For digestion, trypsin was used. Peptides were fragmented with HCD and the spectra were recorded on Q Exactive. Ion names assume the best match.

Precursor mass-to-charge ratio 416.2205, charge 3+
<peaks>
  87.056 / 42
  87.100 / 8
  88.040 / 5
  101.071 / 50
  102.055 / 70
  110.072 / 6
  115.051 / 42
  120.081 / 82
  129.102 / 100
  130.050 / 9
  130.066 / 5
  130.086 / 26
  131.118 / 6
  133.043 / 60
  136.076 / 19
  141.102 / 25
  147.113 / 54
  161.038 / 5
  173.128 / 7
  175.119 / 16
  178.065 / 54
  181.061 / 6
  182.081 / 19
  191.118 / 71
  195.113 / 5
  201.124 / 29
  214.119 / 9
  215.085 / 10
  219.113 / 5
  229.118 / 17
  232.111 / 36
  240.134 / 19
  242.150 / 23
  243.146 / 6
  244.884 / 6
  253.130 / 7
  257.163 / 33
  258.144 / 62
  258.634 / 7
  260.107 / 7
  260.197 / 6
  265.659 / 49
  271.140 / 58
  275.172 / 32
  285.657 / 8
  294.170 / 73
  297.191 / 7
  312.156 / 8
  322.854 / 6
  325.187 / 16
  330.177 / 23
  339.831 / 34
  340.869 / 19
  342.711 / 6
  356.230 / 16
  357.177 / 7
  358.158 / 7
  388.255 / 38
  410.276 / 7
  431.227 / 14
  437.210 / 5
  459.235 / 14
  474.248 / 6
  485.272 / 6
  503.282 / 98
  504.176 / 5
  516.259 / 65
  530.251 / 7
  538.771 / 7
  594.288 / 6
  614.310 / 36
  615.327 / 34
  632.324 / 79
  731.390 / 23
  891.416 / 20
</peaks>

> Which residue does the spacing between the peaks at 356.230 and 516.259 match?
The distance between the peaks is 160.029, which fits the residue mass of cysteine (C) with carbamidomethylation, 160.031.

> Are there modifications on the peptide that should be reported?
Yes, the peptide is modified: a diglycine remnant of ubiquitin on K2 and carbamidomethylation on C3.

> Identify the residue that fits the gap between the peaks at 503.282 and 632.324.
The observed gap, 129.042, agrees with the residue mass of glutamate (E), 129.043.

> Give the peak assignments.
- y1 +K, 147.113
- y2 +Q, 275.172
- y3 +L, 388.255
- y4 +D, 503.282
- y5 +E, 632.324
- y6 +V, 731.390
- y7 +C(cam), 891.416
- b2 +LK(gg), 356.230
- b3 +C(cam), 516.259
- b3(2+), 258.634
- b4 +V, 615.327
- y1-H2O, 129.102
- y1-NH3, 130.086
- y2-H2O, 257.163
- y2-NH3, 258.144
- y4-H2O, 485.272
- y5-H2O, 614.310
- y7-H2O(2+), 437.210
- DLQ internal, 357.177
- EDL internal, 358.158
- C(cam)VED internal, 504.176
- immonium D, 88.040
- immonium Q, 101.071
- immonium E, 102.055
- immonium C(cam), 133.043

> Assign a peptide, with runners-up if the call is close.
LK(gg)C(cam)VEDLQK
Reliability: 99%
Alternatives: none found

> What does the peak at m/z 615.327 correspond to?
That's b4 at m/z 615.327, in other words the first 4 residues (LKCV), charge 1+.

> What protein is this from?
Schlafen family member 5 (Slfn5, Q8CBA2), residues 363 to 371 (not unique: other genes encoding it, 2).